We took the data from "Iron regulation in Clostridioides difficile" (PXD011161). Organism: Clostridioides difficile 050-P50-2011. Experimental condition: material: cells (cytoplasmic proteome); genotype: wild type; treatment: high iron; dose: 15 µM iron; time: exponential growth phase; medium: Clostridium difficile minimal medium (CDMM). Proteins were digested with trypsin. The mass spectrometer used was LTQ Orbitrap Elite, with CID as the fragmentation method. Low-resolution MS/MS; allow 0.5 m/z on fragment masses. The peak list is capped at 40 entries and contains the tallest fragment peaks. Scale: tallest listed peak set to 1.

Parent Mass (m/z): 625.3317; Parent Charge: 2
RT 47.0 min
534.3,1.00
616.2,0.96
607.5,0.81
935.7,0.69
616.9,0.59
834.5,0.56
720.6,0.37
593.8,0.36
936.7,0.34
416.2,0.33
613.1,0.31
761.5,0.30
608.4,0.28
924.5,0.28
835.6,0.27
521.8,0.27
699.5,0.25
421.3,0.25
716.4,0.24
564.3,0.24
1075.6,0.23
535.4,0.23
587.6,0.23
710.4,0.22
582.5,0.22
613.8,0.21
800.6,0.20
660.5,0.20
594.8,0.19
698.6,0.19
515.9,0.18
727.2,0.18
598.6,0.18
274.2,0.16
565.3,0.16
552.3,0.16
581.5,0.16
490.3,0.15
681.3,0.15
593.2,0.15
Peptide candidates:
1) SNITNSVLM[+15.9949]VR (confident)
Mods: oxidation on M9
Elemental formula: C51H92N16O18S
Bonds covered: 7 of 10
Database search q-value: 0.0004
Protein match: Transmembrane sulfatase-domain protein (NCTC13307_00186, A0A381I5Q9)
Residues: 549-559
Taxon: Clostridioides difficile
Order taken from the database: S1-I3, S6-V7
Labelled peaks: 274.2: y(2)+ +VR | 421.3: y(3)+ +M[+15.9949] | 534.3: y(4)+ +L | 720.6: y(6)+ +SV | 834.5: y(7)+ +N | 935.7: y(8)+ +T | 416.2: b(4)+ | 716.4: b(7)+ +NSV | 1075.6: b(10)+ +LM[+15.9949]V | 699.5: b(7)-NH3+ | 616.2: precursor-H2O++ | 535.4: y(4)+ iso1 | 835.6: y(7)+ iso1 | 936.7: y(8)+ iso1